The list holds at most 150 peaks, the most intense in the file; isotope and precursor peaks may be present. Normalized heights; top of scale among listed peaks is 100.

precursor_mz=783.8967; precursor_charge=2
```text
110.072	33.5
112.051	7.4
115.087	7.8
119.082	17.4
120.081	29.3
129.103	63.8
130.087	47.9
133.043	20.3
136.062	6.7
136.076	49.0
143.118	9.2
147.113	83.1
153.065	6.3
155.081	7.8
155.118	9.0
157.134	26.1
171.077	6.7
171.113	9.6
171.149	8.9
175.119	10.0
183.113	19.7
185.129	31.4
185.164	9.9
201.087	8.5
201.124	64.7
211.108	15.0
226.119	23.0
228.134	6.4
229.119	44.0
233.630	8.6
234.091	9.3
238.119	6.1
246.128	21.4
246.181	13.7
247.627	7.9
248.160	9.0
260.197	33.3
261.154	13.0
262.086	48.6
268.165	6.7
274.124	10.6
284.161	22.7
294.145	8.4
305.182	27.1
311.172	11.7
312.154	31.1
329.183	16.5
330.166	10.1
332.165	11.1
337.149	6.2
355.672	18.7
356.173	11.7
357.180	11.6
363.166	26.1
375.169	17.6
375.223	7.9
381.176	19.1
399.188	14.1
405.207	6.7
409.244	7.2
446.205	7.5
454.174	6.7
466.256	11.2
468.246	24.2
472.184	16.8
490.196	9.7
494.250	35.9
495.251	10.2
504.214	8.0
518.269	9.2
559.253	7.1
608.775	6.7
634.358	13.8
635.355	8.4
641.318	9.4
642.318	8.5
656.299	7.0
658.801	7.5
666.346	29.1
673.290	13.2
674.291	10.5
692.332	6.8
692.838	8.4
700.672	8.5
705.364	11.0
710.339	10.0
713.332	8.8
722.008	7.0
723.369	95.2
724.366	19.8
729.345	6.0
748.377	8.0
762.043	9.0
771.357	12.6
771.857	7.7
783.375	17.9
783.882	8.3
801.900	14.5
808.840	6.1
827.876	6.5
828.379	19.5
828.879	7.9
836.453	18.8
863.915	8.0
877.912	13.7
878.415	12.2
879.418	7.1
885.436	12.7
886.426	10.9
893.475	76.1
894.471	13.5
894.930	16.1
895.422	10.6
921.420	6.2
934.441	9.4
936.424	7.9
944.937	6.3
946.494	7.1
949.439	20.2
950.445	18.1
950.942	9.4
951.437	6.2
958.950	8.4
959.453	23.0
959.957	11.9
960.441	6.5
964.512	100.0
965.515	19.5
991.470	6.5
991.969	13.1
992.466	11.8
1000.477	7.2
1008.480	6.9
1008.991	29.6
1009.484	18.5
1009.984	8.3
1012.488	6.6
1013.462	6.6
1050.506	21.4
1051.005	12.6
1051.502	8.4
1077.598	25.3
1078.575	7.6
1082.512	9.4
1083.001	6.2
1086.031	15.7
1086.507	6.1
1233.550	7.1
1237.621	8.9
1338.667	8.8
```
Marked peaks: y1-H2O = 129.103, y1-NH3 = 130.087, Imm-C(cam) = 133.043, Imm-Y = 136.076, internal GI-CO = 143.118, y1 = 147.113, internal GP = 155.081, internal IA-CO = 157.134, internal GI = 171.113, internal IA = 185.129, a2 = 201.124, b2-H2O = 211.108, internal GIG = 228.134, b2 = 229.119, internal TC[Carbamidomethyl]-CO = 234.091, internal C[Carbamidomethyl]I-CO = 246.128, y2 = 248.160, internal TC[Carbamidomethyl] = 262.086, internal IGP = 268.165, internal C[Carbamidomethyl]I = 274.124, y3 = 305.182, b3-H2O = 312.154, b3 = 330.166, internal TC[Carbamidomethyl]I = 375.169, internal TC[Carbamidomethyl]IA = 446.205, y4 = 468.246, b4-H2O = 472.184, b4 = 490.196, y6 = 666.346, y7-H2O = 705.364, b7-H2O = 713.332, y7 = 723.369, y7 isotope = 724.366, y8 = 836.453, y9 = 893.475, y9 isotope = 894.471, y10-H2O = 946.494, y10 = 964.512, y10 isotope = 965.515, y11 = 1077.598, y12 = 1237.621, y13 = 1338.667
Leading candidate: EVTC[Carbamidomethyl]IAGIGPTYGTK
Confidence in the match: 0.99
PTMs: carbamidomethylation on C4
Elemental formula: C68H111N17O23S
Mass error: +1.9 ppm
Share of listed intensity explained: 48%
Bonds covered: 12 of 14
Precursor neutral mass: 1565.779 Da
Residues the ladder does not order: E1-V2, P10-T11

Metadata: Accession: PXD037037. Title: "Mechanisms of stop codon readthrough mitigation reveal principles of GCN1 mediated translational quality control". Species in the dataset: Caenorhabditis elegans and Homo sapiens. Protease used: trypsin. Instrument = Q Exactive HF; fragmentation = HCD.